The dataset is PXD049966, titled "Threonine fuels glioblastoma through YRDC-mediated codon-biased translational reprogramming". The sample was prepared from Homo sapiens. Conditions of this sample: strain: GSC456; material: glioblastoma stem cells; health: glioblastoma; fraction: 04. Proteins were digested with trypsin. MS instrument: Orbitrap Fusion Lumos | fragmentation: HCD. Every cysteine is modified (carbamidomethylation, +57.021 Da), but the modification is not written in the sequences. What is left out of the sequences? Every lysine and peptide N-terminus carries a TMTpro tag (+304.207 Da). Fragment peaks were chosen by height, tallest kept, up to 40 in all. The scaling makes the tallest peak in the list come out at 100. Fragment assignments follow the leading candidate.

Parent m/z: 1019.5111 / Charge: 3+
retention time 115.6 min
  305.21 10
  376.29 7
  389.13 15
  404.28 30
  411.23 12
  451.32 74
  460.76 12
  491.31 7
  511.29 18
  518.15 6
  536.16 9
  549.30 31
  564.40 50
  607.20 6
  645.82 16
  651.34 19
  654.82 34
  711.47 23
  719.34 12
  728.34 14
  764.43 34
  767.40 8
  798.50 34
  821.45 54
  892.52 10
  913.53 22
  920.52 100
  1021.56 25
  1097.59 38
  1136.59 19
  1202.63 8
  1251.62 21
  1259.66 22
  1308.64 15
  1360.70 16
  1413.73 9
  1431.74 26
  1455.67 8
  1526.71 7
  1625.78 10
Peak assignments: {"y1": 451.32, "y2": 564.40, "y3": 711.47, "y4": 798.50, "y5": 913.53, "y7": 1202.63, "y8": 1259.66, "y9": 1360.70, "y10": 1431.74, "b1": 404.28, "b2": 491.31, "b3": 651.34, "b4": 764.43, "b5": 821.45, "b6": 920.52, "b7": 1021.56, "b8": 1136.59, "b9": 1251.62, "b10": 1308.64, "b11": 1455.67, "b12": 1526.71, "b13": 1625.78, "y6-H2O": 1097.59, "y6-H2O++": 549.30, "y10-H2O": 1413.73, "a1": 376.29, "a6": 892.52, "int(TDDG)": 389.13, "intact tag": 305.21}
Candidate: VSCLGVTDDGM(+15.99)AVATGSW(+15.99)DSFLK
Confidence: more likely than not
Measured neutral mass: 3055.511 Da